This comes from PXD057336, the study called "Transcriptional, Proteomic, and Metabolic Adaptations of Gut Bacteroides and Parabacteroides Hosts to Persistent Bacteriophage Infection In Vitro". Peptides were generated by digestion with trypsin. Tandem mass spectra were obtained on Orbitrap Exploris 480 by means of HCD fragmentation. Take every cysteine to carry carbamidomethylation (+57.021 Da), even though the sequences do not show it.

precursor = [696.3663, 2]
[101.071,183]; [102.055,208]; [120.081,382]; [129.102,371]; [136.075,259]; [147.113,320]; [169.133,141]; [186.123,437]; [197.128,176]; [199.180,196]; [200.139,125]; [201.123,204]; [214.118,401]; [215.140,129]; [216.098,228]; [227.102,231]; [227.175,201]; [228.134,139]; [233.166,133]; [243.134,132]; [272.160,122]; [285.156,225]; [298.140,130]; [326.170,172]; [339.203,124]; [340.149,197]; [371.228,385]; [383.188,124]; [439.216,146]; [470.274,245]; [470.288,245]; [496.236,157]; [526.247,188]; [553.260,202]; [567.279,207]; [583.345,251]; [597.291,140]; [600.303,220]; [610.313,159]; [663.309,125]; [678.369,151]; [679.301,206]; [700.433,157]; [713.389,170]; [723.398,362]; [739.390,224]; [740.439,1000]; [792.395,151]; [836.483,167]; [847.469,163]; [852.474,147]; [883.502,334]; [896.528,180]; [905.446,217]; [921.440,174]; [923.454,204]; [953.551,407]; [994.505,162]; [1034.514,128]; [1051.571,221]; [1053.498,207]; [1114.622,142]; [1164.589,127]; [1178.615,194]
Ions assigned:
147.11  y1 +K
847.47  y7
994.51  y8 +M[Oxidation]
1178.62  y10 +AL
214.12  b2 +NV
285.16  b3 +A
129.10  y1-H2O
1114.62  y10-CH4SO
186.12  a2
101.07  immonium Q
Possible identities:
1) NVALM[Oxidation]NVM[Oxidation]QLVK, probability 0.90
Theoretical neutral mass: 1390.7312 Da; Mass error: -9.5 ppm; Bond coverage: 5 of 11; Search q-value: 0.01; Order taken from the database: N1-V2, N6-V11
Probably co-isolated: RPMPQLISQIELAAM[Oxidation]QDK (3+, m/z 695.70): b5 610.31, y6 679.30, b6 723.40, y7 792.40, b7 836.48, y9 1034.51, b9 1051.57